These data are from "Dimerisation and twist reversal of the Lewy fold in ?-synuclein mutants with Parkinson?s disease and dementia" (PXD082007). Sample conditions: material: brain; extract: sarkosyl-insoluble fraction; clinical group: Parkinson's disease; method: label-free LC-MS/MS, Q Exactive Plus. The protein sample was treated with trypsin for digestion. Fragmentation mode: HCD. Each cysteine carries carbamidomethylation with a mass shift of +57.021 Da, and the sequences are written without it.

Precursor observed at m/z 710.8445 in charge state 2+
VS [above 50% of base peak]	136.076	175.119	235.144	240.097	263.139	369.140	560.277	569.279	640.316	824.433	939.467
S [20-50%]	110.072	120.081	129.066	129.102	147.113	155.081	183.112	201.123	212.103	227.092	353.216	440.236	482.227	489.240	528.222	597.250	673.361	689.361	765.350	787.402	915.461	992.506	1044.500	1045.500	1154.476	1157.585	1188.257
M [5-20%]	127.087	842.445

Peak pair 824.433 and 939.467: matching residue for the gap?
Gap 115.034: aspartate (D), residue mass 115.027.

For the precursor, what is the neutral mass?
Applying (m/z − 1.00728) × 2 yields 1419.674 Da.

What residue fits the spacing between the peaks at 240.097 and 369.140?
With a residue mass of 129.043, glutamate (E) matches the gap of 129.043.

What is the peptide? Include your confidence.
(-17.03)-QQELDLAAEQHR 0.99

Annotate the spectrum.
175.119 is y1, 440.236 is y3, 569.279 is y4, 640.316 is y5, 824.433 is y7, 939.467 is y8, 240.097 is b2, 369.140 is b3, 482.227 is b4, 597.250 is b5, 212.103 is a2, 110.072 is H immonium